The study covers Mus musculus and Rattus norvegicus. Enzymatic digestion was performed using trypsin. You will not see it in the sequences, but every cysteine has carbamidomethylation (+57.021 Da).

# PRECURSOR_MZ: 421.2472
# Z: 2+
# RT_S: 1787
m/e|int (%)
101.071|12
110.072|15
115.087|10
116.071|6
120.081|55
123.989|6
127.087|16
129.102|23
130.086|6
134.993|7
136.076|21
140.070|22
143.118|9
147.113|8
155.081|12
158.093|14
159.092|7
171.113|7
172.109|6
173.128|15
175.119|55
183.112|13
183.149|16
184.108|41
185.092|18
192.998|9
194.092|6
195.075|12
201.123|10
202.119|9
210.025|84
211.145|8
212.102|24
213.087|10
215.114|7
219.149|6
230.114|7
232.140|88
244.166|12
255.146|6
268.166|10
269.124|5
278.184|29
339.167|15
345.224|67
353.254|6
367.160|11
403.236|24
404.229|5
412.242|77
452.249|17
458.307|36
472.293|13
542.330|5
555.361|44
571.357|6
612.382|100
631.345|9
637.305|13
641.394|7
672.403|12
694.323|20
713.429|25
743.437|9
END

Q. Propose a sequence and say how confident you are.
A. QTGPLIGR
Certainty: confident, 99%
Competing matches: none

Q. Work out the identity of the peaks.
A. 101.071 -> a1; 127.087 -> internal GP-CO; 143.118 -> internal IG-CO; 155.081 -> internal GP; 158.093 -> y1-NH3; 171.113 -> internal IG; 175.119 -> y1; 183.149 -> internal PL-CO; 202.119 -> a2; 211.145 -> internal PL; 212.102 -> b2-H2O; 213.087 -> b2-NH3; 215.114 -> y2-NH3; 230.114 -> b2; 232.140 -> y2; 268.166 -> internal GPL; 269.124 -> b3-H2O; 278.184 -> y5++; 345.224 -> y3; 367.160 -> b4-NH3; 412.242 -> p-H2O++; 458.307 -> y4; 555.361 -> y5; 612.382 -> y6; 713.429 -> y7

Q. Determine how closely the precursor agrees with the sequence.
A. -2.3 ppm, based on a calculated m/z of 421.2482.